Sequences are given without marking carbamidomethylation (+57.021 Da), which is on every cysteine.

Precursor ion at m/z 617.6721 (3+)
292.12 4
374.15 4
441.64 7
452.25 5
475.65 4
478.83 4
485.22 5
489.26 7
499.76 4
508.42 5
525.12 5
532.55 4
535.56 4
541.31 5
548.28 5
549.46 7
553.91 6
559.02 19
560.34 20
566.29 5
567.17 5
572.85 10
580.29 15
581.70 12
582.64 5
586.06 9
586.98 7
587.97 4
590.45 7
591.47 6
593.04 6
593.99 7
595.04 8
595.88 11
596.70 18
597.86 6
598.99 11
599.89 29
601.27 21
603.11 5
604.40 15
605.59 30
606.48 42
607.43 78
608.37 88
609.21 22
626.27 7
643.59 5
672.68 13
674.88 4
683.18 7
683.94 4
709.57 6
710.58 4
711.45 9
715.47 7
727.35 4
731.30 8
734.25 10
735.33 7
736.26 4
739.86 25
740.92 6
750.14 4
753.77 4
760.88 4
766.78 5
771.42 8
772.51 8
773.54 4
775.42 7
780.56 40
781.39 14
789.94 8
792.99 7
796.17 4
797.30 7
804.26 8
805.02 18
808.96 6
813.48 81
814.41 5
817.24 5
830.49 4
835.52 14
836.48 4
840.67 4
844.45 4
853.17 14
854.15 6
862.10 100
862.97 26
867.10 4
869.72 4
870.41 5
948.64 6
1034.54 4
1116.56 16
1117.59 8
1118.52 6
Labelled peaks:
mz,ion
734.25,y7
835.52,y8
948.64,y9
1116.56,y11
559.02,y11^2+
672.68,y13^2+
780.56,y15^2+
862.10,y16^2+
292.12,b2
508.42,b4
607.43,b5
731.30,b13^2+
853.17,b16^2+ or y16-18^2+
836.48,y8 isotope
Candidate: KYSEVKPALTNMVTAAK (0.99)
Precursor error: -1.5 ppm
Matched intensity: 27%
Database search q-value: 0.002
Protein: 5-methyltetrahydropteroyltriglutamate--homocysteine S-methyltransferase (KP509_14G083200, A0A8T2TEU5)
Neutral mass: 1849.994 Da

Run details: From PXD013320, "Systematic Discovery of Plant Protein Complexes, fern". Taxonomy: Ceratopteris richardii. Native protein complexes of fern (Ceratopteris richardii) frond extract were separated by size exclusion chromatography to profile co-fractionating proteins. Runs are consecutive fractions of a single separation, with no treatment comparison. Sample details: run type: fraction series; material: frond extract; extract: native extract, size exclusion chromatography. The protein sample was treated with trypsin for digestion. Acquisition instrument: Orbitrap Fusion. Fragments were measured at unit resolution, so match them within 0.5 m/z.